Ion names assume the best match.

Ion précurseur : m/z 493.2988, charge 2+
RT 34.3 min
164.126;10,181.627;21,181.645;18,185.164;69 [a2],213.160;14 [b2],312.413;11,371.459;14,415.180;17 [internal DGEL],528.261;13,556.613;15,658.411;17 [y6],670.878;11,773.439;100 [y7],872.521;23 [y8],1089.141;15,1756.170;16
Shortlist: {"LVDGELLVK": "90%"}
Modifications: none | Formula: C45H80N10O14 | Calculated monoisotopic mass: 984.5855 Da | Bonds covered: 3 of 8 | Protein's organism: Saccharomyces cerevisiae | Observed mass: 984.583 Da | Order not shown by the fragments: G4-K9

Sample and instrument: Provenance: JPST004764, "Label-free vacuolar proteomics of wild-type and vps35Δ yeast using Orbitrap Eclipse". Origin (species): Saccharomyces cerevisiae. Enzymatic digestion was performed using trypsin. The fragmentation method was HCD, and the measurements were made on Orbitrap Eclipse.